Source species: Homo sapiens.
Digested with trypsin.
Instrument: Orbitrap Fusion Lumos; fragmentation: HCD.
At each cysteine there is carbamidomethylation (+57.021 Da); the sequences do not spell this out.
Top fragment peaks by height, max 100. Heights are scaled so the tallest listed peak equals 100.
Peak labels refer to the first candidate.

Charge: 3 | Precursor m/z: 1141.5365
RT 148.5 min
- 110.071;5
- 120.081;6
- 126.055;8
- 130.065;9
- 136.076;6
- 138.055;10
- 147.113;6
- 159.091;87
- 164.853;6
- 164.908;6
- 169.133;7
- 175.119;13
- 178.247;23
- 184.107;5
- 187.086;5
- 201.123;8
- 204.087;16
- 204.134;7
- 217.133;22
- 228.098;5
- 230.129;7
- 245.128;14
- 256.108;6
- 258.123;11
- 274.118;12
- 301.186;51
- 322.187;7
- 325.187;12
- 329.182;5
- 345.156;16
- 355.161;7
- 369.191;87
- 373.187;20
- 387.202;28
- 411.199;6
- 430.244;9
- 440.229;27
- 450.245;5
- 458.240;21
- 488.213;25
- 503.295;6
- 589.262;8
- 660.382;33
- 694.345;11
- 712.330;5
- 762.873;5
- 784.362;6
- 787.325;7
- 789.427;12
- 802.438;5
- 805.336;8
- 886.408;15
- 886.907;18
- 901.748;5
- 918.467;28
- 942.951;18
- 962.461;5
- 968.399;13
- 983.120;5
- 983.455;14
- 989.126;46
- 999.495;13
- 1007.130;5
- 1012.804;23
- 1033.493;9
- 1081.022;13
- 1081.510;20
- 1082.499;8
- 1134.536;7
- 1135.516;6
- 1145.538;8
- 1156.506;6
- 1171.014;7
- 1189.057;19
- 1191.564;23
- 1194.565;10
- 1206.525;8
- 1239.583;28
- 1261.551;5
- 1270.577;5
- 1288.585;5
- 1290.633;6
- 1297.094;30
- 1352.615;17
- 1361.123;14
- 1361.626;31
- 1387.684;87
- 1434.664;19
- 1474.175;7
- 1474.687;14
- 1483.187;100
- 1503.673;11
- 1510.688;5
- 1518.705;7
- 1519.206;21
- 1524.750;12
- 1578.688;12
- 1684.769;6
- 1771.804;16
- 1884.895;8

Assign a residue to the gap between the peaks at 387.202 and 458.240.
The spacing comes out at 71.038. That corresponds to alanine (A), residue mass 71.037.

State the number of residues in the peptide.
29 residues.

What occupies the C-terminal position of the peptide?
R, arginine.

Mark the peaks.
175.119,y1
322.187,y2
450.245,y3
660.382,y5
789.427,y6
918.467,y7
1033.493,y8
1134.536,y9
1191.564,y10
1290.633,y11
1387.684,y12
694.345,y12²⁺
1524.750,y13
762.873,y13²⁺
1684.769,y14
1771.804,y15
886.408,y15²⁺
1884.895,y16
942.951,y16²⁺
999.495,y17²⁺
1081.022,y18²⁺
1145.538,y19²⁺
1189.057,y20²⁺
1239.583,y21²⁺
1297.094,y22²⁺
1361.123,y23²⁺
1434.664,y24²⁺
1483.187,y25²⁺
1518.705,y26²⁺
1012.804,y26³⁺
201.123,b2
387.202,b3
458.240,b4
1288.585,y22-NH3²⁺
1352.615,y23-NH3²⁺
1474.175,y25-H2O²⁺
1474.687,y25-NH3²⁺
369.191,b3-H2O
440.229,b4-H2O
430.244,a4
217.133,int(PF-CO)
230.129,int(WA-CO)
245.128,int(PF)
256.108,int(SW-H2O)
258.123,int(WA)
274.118,int(SW)
345.156,int(SWA)
373.187,int(PFQ)
488.213,int(PFQD)
589.262,int(PFQDT)
110.071,imm H
120.081,imm F
136.076,imm Y
159.091,imm W
886.907,y15²⁺+i
1361.626,y23²⁺+i
1519.206,y26²⁺+i

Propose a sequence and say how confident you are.
- ISWAPFQDTSEYIISCHPVGTDEEPLQFR [0.99]